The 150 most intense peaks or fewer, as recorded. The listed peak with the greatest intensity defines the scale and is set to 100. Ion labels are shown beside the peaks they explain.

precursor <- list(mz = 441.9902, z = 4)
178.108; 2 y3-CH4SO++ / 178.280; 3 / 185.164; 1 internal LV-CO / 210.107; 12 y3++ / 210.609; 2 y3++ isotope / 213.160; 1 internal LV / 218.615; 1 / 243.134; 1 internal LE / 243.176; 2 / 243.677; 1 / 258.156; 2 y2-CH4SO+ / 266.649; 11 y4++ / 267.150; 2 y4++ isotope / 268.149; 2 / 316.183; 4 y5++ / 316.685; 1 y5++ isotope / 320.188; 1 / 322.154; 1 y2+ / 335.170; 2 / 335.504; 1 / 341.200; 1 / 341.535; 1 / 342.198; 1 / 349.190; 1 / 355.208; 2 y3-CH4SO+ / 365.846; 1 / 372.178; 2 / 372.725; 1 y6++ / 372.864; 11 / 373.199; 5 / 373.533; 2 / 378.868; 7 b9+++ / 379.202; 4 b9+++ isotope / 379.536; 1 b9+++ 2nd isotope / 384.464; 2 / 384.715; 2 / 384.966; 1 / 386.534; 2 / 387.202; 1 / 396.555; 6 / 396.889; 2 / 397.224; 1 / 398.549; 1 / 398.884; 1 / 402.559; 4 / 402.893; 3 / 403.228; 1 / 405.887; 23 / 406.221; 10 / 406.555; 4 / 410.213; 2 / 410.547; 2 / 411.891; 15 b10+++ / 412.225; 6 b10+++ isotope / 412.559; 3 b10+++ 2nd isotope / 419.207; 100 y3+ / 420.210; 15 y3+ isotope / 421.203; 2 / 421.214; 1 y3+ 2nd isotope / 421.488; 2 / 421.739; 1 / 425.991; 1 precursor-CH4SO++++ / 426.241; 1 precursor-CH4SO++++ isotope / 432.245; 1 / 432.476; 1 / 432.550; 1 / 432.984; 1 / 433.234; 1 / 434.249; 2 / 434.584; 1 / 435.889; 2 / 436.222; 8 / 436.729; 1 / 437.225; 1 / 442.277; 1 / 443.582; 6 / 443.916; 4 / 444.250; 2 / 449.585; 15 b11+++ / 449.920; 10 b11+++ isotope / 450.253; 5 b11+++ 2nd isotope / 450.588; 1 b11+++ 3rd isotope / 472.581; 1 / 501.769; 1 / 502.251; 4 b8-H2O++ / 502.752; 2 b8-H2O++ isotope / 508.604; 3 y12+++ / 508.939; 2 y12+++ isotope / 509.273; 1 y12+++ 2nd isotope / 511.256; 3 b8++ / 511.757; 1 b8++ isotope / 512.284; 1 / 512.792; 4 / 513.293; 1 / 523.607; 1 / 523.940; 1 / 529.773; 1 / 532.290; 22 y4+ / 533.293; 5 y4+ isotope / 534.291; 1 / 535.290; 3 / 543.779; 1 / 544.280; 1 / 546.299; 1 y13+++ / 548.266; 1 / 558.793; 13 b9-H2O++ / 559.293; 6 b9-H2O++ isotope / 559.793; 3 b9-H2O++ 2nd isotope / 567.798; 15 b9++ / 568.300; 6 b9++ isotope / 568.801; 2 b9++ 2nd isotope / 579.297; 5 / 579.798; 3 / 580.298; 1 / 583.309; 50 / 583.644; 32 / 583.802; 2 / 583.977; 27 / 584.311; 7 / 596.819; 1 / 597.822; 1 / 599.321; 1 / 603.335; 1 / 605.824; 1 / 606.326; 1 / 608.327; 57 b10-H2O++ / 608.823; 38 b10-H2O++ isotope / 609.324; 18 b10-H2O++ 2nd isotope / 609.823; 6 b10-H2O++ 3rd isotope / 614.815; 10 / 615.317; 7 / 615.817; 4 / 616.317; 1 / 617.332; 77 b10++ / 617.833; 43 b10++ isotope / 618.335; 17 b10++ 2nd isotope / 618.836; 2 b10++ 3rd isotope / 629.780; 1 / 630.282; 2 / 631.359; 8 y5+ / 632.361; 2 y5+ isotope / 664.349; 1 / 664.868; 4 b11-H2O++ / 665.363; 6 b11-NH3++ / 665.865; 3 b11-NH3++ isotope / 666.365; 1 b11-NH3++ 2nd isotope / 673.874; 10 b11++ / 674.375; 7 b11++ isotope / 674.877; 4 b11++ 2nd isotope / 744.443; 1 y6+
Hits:
1. QILEREHDLVLPM[Oxidation]R - 90%
Modified residues: oxidation on M13; Bond coverage: 7 of 13; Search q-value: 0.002; Species: Mus musculus; Residues the ladder does not order: L3-D8, M13-R14
Likely interfering peptide: C[Carbamidomethyl]IVHIHTPAGAAVSAMK, 4+, precursor 441.48. Ions: 349.19 [y3+] | 436.22 [y4+] | 535.29 [y5+] | 606.33 [y6+]

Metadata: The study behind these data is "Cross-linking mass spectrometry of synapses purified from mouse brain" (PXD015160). Sample organism: Mus musculus. Recorded for this sample: material: hippocampal synaptosomes; treatment: DSSO cross-linking. The protein sample was treated with trypsin for digestion. Precursors were fragmented using CID; instrument: LTQ Orbitrap.